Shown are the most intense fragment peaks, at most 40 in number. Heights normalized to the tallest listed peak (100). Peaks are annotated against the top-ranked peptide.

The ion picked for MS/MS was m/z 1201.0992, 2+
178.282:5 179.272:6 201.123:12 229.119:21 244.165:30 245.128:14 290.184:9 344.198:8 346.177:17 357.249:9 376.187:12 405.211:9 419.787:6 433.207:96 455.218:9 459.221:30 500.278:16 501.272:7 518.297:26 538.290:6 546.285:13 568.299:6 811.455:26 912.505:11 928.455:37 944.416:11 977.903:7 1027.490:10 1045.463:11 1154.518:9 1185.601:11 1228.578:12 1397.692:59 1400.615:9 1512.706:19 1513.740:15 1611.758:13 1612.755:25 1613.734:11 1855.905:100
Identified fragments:
y2 +PK 244.165
y3 +I 357.249
y7 811.455
y8 +T 912.505
y10 +SW 1185.601
y12 +PD 1397.692
y13 +D 1512.706
y16 +PFV 1855.905
y16(2+) 928.455
b2 +DI 229.119
b3 +F 376.187
b4 +G 433.207
b5 +I 546.285
a2 201.123
a4 405.211
a5 518.297
PF internal 245.128
PFV internal 344.198
PFVD internal 459.221
PEEVI internal 568.299
Proposed peptide: DIFGIPFVDPDSWTPEEVIPK (prob. 99%)
Modified residues: none
Theoretical neutral mass: 2400.1889 Da
Error: -2.1 ppm
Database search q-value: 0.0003
Residues whose order the peaks leave open: D1-I2, P6-V8, P10-D11, S12-W13, P15-V18, P20-K21

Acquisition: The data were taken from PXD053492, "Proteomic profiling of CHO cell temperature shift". Sampled organism(s): Cricetulus griseus. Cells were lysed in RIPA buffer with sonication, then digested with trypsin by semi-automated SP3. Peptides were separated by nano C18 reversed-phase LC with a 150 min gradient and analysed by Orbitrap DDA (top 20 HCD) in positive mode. Sample details: strain: CHO-K1 (monoclonal antibody producing); material: cells; medium: SFM-II; treatment: temperature shift to 31 °C. Proteolytic enzyme: trypsin. MS instrument: Orbitrap Eclipse | fragmentation: HCD.